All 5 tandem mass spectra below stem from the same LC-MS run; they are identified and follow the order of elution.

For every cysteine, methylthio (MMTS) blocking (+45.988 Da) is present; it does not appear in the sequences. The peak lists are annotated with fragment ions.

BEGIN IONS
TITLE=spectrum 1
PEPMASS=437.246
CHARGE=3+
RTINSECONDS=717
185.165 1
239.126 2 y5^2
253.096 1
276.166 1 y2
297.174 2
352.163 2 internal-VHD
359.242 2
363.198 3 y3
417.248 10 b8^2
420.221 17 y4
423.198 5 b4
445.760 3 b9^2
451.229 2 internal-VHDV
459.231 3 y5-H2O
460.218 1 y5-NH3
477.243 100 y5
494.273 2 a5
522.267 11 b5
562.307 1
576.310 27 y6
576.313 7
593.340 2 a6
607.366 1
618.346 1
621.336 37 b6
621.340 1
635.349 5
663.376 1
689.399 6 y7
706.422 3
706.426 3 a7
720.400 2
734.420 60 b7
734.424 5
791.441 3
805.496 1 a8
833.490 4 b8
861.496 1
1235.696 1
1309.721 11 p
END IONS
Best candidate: AVHDVVLVGGSTR (secure, 99%)
Intensity explained: 89% | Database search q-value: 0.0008

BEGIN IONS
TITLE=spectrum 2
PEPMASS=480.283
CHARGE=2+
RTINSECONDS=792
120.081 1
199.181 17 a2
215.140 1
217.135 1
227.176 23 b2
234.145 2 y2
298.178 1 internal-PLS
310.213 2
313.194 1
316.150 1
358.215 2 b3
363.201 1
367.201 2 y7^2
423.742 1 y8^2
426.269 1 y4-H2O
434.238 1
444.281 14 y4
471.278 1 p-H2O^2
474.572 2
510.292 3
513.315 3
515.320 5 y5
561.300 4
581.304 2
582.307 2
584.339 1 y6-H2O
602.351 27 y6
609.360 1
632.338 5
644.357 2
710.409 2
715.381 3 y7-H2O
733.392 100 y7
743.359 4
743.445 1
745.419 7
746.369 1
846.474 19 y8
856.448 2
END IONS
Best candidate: ILMSAPLSK (secure, 99%)
Intensity explained: 81% | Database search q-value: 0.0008

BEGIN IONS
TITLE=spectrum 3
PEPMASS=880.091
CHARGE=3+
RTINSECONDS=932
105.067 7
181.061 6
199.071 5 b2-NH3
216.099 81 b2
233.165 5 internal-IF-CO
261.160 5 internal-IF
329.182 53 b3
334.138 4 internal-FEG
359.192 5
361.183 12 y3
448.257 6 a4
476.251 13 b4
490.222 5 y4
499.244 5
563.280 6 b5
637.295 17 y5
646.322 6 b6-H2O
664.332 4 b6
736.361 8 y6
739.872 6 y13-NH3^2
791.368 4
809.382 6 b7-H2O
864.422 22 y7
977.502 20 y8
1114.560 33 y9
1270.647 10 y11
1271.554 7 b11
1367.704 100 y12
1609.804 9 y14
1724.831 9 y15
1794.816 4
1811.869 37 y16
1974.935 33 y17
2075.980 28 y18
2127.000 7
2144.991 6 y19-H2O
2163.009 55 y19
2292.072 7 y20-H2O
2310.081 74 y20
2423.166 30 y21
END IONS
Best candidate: SQIFSTYSDNQPGVHIQVFEGER (secure, 99%)
Intensity explained: 95% | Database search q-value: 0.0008

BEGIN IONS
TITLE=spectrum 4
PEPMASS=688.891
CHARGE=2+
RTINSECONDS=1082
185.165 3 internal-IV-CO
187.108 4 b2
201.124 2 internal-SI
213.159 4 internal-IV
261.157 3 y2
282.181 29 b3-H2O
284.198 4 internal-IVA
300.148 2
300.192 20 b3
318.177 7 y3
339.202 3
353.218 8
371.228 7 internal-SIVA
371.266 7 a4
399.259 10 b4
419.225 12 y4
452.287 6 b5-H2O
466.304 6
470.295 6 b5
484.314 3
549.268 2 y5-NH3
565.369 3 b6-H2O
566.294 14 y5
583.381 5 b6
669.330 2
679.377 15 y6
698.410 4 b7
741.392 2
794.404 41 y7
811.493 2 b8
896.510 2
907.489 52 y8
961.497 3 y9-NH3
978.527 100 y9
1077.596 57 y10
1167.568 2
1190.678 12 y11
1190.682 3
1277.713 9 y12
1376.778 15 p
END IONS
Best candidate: VSIVALDIFTGNK (secure, 99%)
Intensity explained: 93% | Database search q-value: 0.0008 | Source protein: Eukaryotic translation initiation factor 5A (eIF5A, Q387H6) | Protein positions: 58-70 | Taxon: Trypanosoma brucei

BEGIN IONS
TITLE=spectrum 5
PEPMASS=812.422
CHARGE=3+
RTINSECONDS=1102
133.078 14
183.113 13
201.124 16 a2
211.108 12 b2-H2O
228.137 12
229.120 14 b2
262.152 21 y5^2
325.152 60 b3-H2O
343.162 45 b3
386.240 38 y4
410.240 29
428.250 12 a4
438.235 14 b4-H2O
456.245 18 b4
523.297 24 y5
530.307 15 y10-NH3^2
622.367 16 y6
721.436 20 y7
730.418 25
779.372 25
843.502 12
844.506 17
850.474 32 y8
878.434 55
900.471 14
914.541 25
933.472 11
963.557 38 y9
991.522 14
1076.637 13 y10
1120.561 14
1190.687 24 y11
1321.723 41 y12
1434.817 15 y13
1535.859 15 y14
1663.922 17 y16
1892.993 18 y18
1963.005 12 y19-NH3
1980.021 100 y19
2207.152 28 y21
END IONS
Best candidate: EVNISNDGATIMNLLEVVHPAAK (secure, 99%)
Intensity explained: 71% | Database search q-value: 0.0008 | Source protein: T-complex protein 1 subunit eta (Tb09.211.2570, Q38DP9) | Protein positions: 54-76 | Taxon: Trypanosoma brucei

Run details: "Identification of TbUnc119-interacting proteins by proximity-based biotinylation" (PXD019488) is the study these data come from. Sample source (organism): Trypanosoma brucei. The sample: strain: procyclic form; material: cells; genotype: N-terminal BioID2 fusion of TbUnc119 (3HA-BioID2-TbUnc119), cumate-inducible; treatment: proximity biotinylation bait: TbUnc119; extract: streptavidin affinity-purified biotinylated proteins, on-bead trypsin digest. The peptides result from digestion with trypsin. Acquired on TripleTOF 5600.